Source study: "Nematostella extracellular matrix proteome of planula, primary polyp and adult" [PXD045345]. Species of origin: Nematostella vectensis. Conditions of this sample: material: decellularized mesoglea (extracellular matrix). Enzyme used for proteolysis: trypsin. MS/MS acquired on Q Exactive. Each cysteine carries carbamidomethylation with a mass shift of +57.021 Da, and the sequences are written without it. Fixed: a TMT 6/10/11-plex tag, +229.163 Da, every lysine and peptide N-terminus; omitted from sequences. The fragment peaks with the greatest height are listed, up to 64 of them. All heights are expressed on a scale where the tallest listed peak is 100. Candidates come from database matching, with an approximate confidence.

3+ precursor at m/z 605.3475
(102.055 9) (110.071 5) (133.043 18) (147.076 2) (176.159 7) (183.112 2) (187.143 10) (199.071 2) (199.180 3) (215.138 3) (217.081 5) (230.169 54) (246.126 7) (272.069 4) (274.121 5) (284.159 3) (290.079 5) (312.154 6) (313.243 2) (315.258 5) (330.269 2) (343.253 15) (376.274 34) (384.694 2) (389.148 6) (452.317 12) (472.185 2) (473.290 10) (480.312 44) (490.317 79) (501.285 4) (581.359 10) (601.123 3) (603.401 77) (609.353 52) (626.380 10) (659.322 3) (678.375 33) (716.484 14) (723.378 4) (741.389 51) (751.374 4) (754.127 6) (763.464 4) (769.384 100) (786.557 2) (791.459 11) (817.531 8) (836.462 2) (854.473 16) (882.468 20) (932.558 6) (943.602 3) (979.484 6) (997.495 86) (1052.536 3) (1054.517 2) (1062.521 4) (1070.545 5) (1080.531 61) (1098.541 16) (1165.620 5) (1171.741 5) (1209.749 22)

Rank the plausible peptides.
LHECLDTILNK - 0.99

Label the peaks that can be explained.
* 102.06 = imm. E
* 110.07 = imm. H
* 133.04 = imm. C(cam)
* 187.14 = internal TI-28
* 199.07 = internal DT-18
* 215.14 = internal TI
* 217.08 = internal DT
* 230.17 = intact tag
* 246.13 = internal CL-28
* 272.07 = internal EC-18
* 274.12 = internal CL
* 290.08 = internal EC
* 315.26 = a1
* 343.25 = b1
* 376.27 = y1
* 389.15 = internal CLD
* 452.32 = a2
* 473.29 = y2-17
* 480.31 = b2
* 490.32 = y2
* 581.36 = a3
* 603.40 = y3
* 609.35 = b3
* 716.48 = y4
* 741.39 = a4
* 751.37 = b4-18
* 769.38 = b4
* 817.53 = y5
* 854.47 = a5
* 882.47 = b5
* 932.56 = y6
* 979.48 = b6-18
* 997.50 = b6
* 1070.55 = a7
* 1080.53 = b7-18
* 1098.54 = b7